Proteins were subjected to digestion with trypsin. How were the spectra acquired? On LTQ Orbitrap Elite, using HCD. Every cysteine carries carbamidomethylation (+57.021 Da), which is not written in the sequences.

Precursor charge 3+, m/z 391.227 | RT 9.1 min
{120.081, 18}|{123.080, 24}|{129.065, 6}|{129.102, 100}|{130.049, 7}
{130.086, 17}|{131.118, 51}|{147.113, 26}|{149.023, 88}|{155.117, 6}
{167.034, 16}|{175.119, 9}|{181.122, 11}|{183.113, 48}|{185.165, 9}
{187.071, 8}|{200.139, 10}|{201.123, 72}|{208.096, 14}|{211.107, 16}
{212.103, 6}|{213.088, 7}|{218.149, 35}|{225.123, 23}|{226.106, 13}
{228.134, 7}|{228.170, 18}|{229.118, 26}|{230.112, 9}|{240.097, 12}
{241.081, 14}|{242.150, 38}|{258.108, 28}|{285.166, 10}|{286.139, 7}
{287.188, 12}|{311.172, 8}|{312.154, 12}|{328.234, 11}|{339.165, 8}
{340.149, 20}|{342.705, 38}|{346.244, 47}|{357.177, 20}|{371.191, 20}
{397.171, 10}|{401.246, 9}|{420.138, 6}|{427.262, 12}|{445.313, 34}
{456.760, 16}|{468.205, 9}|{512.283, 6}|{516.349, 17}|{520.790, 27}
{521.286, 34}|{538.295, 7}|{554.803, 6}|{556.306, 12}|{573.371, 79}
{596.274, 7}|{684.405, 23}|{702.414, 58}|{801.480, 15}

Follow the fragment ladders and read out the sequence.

The precursor ion (m/z 391.227, charge 3+) has a neutral mass of 1170.659 Da.

For the y series, read from the C-terminus and start from water plus a proton (19.018):
y1 147.113: +128.095 = K
y2 218.149: +71.036 = A
y3 346.244: +128.095 = K
y4 445.313: +99.069 = V
y5 516.349: +71.036 = A
y6 573.371: +57.022 = G
y7 702.414: +129.043 = E
y8 801.480: +99.066 = V
Final y -> MH+: 370.19 = an open gap

Starting from a proton (1.007), the b series reads from the N-terminus:
b2 242.150: +241.143 = a mass that would fit L/I + Q
b3 371.191: +129.041 = E

These singly charged ions give only part of the sequence: [241.143]EVEGAVKAK.

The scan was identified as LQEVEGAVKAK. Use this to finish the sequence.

Gap 241.143 -> LQ (241.143)
Whole peptide: calculated 1170.661 Da, measured 1170.659.

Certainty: very strong
Annotated peaks:
m/z 129.065: internal-GA
m/z 129.102: y1-H2O
m/z 130.086: y1-NH3
m/z 147.113: y1
m/z 187.071: internal-EG
m/z 200.139: y2-H2O
m/z 201.123: y2-NH3
m/z 211.107: internal-EV-H2O
m/z 218.149: y2
m/z 225.123: b2-NH3
m/z 228.134: internal-GAV
m/z 228.170: internal-VK
m/z 229.118: internal-EV
m/z 230.112: internal-QE-CO
m/z 240.097: internal-QE-H2O
m/z 242.150: b2
m/z 258.108: internal-QE
m/z 286.139: internal-VEG
m/z 287.188: y6++
m/z 328.234: y3-H2O
m/z 339.165: internal-QEV-H2O
m/z 342.705: y7-H2O++
m/z 346.244: y3
m/z 357.177: internal-QEV
m/z 371.191: b3
m/z 401.246: y8++
m/z 445.313: y4
m/z 456.760: y9-H2O++
m/z 516.349: y5
m/z 520.790: y10-H2O++
m/z 521.286: y10-NH3++
m/z 573.371: y6
m/z 684.405: y7-H2O
m/z 702.414: y7
m/z 801.480: y8